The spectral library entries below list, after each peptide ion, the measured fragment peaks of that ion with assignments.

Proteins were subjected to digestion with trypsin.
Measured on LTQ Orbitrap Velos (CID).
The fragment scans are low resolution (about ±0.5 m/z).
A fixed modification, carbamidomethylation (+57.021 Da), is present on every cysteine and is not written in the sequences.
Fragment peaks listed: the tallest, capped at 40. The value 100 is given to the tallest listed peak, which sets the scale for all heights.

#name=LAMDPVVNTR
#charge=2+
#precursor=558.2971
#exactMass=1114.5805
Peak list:
• 185.01	12 (b2)
• 247.02	6
• 271.16	7
• 343.22	39 (y6++)
• 368.34	6
• 390.15	14 (y3)
• 400.65	6 (y7++)
• 431.10	44 (b4)
• 432.34	8
• 466.29	23 (y8++)
• 468.36	5
• 472.89	7
• 489.28	15 (y4)
• 490.25	6 (y4 isotope)
• 505.61	18
• 506.56	5
• 514.89	5
• 527.32	5
• 588.41	5 (y5)
• 598.36	7
• 616.47	5
• 627.52	20
• 628.40	8
• 638.03	5
• 664.98	16
• 681.60	5
• 685.37	100 (y6)
• 686.37	29 (y6 isotope)
• 700.56	8
• 701.44	37
• 702.41	5
• 714.21	6
• 716.59	6
• 726.36	9 (b7)
• 757.92	44
• 758.96	6
• 800.39	34 (y7)
• 801.41	11 (y7 isotope)
• 931.41	27 (y8)
• 932.37	8 (y8 isotope)
Est. probability: 0.99

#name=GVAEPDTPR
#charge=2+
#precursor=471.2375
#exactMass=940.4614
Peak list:
• 157.12	4
• 201.06	8
• 228.12	9 (b3)
• 246.14	8
• 272.19	4 (y2)
• 293.23	13 (y5++)
• 329.21	9 (a4)
• 339.37	4
• 348.26	5
• 357.21	23 (b4)
• 365.72	19
• 371.56	5
• 373.22	5 (y3)
• 383.97	7
• 388.84	4
• 389.80	5
• 393.26	12 (y7++)
• 404.49	4
• 409.80	4
• 413.89	14
• 417.30	4
• 431.55	4
• 433.22	8
• 435.03	4
• 439.96	6
• 440.95	4
• 488.36	4 (y4)
• 556.89	5
• 583.62	9
• 584.47	9
• 585.30	100 (y5)
• 586.31	14 (y5 isotope)
• 601.63	4
• 614.44	14
• 639.53	4
• 670.37	4 (b7)
• 714.33	8 (y6)
• 730.42	11
• 785.36	22 (y7)
• 786.37	4 (y7 isotope)
Est. probability: 0.99

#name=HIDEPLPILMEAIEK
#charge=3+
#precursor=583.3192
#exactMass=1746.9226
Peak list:
• 183.16	1
• 211.20	1
• 296.79	5 (b5++)
• 353.38	2
• 389.38	2
• 401.83	5 (b7++)
• 458.34	6 (b8++)
• 459.05	3
• 460.34	2 (y4)
• 492.68	1
• 495.22	4 (b4)
• 496.26	2
• 506.08	2
• 513.29	2 (y9-H2O++)
• 514.85	8 (b9++)
• 515.55	4
• 522.43	100 (y9++)
• 523.32	5
• 535.60	1
• 559.45	2
• 589.39	5 (y5)
• 592.25	3 (b5)
• 655.07	2
• 680.68	2
• 687.45	3 (b6-H2O)
• 705.36	51 (b6)
• 706.40	16 (b6 isotope)
• 720.43	17 (y6)
• 721.42	2 (y6 isotope)
• 732.98	1
• 737.40	5
• 742.84	2
• 801.62	6 (b14++)
• 833.57	8 (y7)
• 834.53	5 (y7 isotope)
• 915.51	4 (b8)
• 946.53	3 (y8)
• 1028.64	2 (b9)
• 1043.60	5 (y9)
• 1044.77	2 (y9 isotope)
Est. probability: 0.90

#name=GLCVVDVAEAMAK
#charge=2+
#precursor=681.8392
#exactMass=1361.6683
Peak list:
• 331.15	19 (b3 or y3-H2O)
• 339.13	18
• 420.17	13 (y4)
• 430.04	17 (b4)
• 501.27	13 (a5)
• 529.24	24 (b5)
• 530.40	13
• 531.34	11
• 549.17	34 (y5)
• 559.16	11
• 570.66	11
• 583.20	10
• 596.74	74 (y11++)
• 597.37	13
• 605.56	10
• 620.22	62 (y6)
• 622.42	17
• 626.19	13 (b6-H2O)
• 627.41	25
• 636.18	16
• 642.94	12
• 644.12	11
• 651.54	10
• 719.41	24 (y7)
• 743.33	33 (b7)
• 748.15	12
• 757.48	14
• 771.33	25
• 803.41	14
• 814.37	26 (b8)
• 834.34	100 (y8)
• 835.32	18 (y8 isotope)
• 858.42	24
• 870.14	19
• 933.40	95 (y9)
• 934.50	20 (y9 isotope)
• 943.44	14 (b9)
• 1014.53	18 (b10 or y10-H2O)
• 1032.47	35 (y10)
• 1145.39	11 (b11)
Est. probability: 0.99